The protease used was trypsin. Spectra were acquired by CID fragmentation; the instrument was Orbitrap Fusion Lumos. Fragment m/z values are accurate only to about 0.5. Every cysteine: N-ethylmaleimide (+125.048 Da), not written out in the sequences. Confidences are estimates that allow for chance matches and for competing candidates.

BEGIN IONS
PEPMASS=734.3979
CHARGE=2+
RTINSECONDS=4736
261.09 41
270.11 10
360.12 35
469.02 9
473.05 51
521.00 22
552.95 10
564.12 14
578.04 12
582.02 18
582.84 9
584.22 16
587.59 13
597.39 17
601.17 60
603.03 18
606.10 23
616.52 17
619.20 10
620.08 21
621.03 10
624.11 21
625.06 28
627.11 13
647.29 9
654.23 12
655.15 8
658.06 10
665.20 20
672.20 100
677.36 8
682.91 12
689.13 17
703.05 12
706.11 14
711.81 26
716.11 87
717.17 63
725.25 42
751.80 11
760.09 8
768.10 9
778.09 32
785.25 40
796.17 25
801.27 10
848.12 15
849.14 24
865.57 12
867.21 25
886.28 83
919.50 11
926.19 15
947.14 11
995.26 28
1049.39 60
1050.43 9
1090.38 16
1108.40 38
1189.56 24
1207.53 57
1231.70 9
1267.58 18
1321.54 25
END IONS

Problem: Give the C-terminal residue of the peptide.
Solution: Lysine, K.

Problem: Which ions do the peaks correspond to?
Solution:
mz,ion
261.09,y2
360.12,y3
473.05,y4
601.17,y5
672.20,y6
785.25,y7
886.28,y8
1049.39,y9
1267.58,y11
582.02,b5
796.17,b7
867.21,b8
995.26,b9
1108.40,b10
1207.53,b11
1321.54,b12
564.12,b5-H2O
665.20,b6-H2O
849.14,b8-H2O
1090.38,b10-H2O
725.25,prec-H2O^2
1050.43,y9+i

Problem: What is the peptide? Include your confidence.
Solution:
* ISSMYTLAQIVNK: near certain, 99%